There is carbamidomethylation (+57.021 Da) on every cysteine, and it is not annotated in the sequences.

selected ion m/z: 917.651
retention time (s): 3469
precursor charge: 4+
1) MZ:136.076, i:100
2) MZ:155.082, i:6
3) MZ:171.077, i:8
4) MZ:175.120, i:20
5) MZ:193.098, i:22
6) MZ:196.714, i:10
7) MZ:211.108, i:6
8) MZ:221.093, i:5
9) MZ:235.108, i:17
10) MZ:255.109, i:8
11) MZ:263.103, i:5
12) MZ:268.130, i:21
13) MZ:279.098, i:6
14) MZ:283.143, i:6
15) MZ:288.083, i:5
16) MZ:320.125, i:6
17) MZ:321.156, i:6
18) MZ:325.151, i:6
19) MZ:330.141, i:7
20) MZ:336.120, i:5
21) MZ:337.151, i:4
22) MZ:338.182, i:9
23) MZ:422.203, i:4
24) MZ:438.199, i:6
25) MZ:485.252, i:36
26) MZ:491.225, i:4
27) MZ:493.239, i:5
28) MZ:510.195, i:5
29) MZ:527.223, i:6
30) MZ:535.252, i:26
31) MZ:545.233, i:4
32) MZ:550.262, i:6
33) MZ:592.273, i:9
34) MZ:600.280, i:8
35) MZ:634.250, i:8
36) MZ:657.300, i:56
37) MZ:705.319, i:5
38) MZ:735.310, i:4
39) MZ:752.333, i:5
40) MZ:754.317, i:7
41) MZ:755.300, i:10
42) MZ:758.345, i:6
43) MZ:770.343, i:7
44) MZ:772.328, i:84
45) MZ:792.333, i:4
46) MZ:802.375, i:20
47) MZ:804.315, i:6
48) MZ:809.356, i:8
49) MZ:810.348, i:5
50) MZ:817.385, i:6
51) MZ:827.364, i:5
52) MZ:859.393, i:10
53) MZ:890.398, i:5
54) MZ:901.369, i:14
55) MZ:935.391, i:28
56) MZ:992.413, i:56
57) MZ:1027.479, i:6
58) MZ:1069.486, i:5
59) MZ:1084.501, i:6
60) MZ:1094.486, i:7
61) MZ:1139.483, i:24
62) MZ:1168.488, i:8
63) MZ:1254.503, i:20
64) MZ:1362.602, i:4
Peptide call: GSQGSQGPAGPP(ox)GP(ox)PGPP(ox)GP(ox)PGPSGGGYDFGYDGDFYR
Estimated confidence: 0.05
Also possible: GSQGSQGPAGP(ox)PGP(ox)P(ox)GPP(ox)GPPGPSGGGYDFGYDGDFYR, probability 0.05; GSQGSQGPAGP(ox)PGP(ox)PGPP(ox)GPP(ox)GPSGGGYDFGYDGDFYR, probability 0.05; GSQGSQGPAGP(ox)PGPP(ox)GPP(ox)GP(ox)PGPSGGGYDFGYDGDFYR, probability 0.05; something unlisted, probability 0.80
Ion assignments, taking the likeliest candidate: 175.12 is y1 | 338.18 is y2 | 485.25 is y3 | 600.28 is y4 | 657.30 is y5 | 772.33 is y6 | 935.39 is y7 | 992.41 is y8 | 1139.48 is y9 | 1254.50 is y10 | 330.14 is b4 | 545.23 is b6 | 770.34 is b9 | 827.36 is b10 | 1094.49 is b13 | 321.16 is y2-NH3 | 754.32 is y6-H2O | 755.30 is y6-NH3 | 255.11 is b3-H2O | 527.22 is b6-H2O | 752.33 is b9-H2O | 809.36 is b10-H2O | 155.08 is internal-GP | 171.08 is internal-P(ox)G | 193.10 is internal-GY-CO | 211.11 is internal-PP(ox) | 221.09 is internal-GY | 235.11 is internal-DF-CO | 263.10 is internal-DF | 268.13 is internal-GPP(ox) | 279.10 is internal-YD | 283.14 is internal-QGP | 288.08 is internal-DGD | 320.13 is internal-DFG | 325.15 is internal-GPP(ox)G | 336.12 is internal-GYD | 422.20 is internal-PGPP(ox)G | 438.20 is internal-P(ox)GP(ox)PG | 493.24 is internal-PAGPP(ox)G | 535.25 is internal-PP(ox)GP(ox)PG | 136.08 is imm Y

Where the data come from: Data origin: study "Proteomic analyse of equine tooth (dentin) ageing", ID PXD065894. The sample comes from Equus caballus. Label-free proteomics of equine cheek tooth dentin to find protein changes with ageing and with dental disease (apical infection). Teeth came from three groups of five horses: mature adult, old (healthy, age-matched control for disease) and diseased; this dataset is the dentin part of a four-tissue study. Protease for the digest: trypsin. What were the spectra measured on? Q Exactive HF.